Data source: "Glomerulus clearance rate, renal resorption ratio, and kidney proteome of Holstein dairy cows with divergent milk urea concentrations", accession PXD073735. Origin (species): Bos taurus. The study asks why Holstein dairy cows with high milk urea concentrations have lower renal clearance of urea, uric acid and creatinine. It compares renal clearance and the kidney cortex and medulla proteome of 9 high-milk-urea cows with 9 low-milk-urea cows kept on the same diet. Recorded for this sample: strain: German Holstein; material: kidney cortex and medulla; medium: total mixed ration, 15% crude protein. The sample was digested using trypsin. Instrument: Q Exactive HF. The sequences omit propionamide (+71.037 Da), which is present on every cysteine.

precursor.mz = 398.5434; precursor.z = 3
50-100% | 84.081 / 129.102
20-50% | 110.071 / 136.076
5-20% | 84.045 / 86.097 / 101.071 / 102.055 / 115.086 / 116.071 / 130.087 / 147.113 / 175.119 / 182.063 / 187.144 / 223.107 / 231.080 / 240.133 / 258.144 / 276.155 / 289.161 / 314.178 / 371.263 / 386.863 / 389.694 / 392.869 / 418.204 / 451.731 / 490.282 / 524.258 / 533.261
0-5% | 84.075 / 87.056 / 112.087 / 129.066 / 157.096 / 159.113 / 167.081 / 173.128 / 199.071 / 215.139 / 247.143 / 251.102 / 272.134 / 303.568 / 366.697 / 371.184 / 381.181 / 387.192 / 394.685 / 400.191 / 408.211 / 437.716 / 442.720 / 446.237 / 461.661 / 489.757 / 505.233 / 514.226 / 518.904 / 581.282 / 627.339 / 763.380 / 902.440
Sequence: KYSSTHTIEK, near certain
Elemental formula: C52H84N14O18
Mass error: -0.4 ppm
Cleavages seen: 7 of 9
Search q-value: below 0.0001
Protein's organism: Bos taurus
Fragment annotation: 84.05 = E-H2O immonium, 84.08 = K-NH3 immonium, 86.10 = L/I immonium, 102.06 = E immonium, 110.07 = H immonium, 129.10 = y1-H2O+, 130.09 = y1-NH3+, 136.08 = Y immonium, 147.11 = y1+, 258.14 = y2-H2O+, 276.16 = y2+, 314.18 = y5++, 392.87 = parent-NH3+++, 394.69 = b7-NH3++, 408.21 = y7++, 442.72 = y8-H2O++, 451.73 = y8++, 490.28 = y4+, 524.26 = b9++, 533.26 = y9++, 627.34 = y5+, 902.44 = y8+